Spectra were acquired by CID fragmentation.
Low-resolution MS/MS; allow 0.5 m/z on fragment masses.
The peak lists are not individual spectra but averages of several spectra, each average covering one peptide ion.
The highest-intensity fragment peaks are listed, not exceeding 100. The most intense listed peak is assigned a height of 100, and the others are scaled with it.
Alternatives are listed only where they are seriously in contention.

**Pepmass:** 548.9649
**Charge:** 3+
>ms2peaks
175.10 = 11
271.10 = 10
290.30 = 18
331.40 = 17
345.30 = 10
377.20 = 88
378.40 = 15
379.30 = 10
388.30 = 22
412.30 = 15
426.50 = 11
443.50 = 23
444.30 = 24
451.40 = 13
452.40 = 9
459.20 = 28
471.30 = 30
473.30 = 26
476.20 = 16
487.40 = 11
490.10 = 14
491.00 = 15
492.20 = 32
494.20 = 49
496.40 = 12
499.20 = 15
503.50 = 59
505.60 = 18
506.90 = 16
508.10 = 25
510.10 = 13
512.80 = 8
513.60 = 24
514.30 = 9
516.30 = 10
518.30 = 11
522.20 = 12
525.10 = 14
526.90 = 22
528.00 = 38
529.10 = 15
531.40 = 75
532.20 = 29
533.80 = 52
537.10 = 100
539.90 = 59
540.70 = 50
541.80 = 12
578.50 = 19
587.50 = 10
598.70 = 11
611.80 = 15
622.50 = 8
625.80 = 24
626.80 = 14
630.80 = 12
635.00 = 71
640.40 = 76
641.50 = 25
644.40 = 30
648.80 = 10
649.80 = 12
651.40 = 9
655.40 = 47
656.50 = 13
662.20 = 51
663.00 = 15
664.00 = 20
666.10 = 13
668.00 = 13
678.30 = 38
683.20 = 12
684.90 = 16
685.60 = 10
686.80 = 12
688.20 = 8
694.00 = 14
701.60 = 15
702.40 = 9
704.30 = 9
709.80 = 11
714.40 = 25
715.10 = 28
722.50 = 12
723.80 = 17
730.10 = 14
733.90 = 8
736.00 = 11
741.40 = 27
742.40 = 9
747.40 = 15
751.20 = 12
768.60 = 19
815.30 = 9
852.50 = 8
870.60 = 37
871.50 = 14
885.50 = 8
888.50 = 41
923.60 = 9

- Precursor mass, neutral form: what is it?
  The m/z less the proton mass (1.00728), all multiplied by 3, is 1643.873 Da.

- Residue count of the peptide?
  15 amino acid residues.

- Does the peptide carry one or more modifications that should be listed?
  No.

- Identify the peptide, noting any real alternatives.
  VVNTLLTELDGLSDR [99%]

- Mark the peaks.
  377.20 [y3]; 640.40 [b6]; 635.00 [b12++]; 503.50 [y9++]; 662.20 [y6]; 678.30 [b13++]; 870.60 [b8]; 492.20 [b9++]; 741.40 [b7]; 641.50 [b6 13C]; 388.30 [y7++]; 578.50 [b11++]; 378.40 [y3 13C]; 871.50 [b8 13C]; 736.00 [b14++]; 175.10 [y1]; 742.40 [b7 13C]; 622.50 [b6-H2O]

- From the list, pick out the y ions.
  y1, y3, y6, y7 and y9.

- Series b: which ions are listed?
  b6, b7, b8, b9, b11, b12, b13 and b14.

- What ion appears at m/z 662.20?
  Identity of m/z 662.20: y6 - the last 6 residues (DGLSDR), charge 1+.

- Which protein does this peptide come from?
  Uncharacterized AAA domain-containing protein C16E9.10c (SPBC16E9.10c, O14325), residues 612 to 626.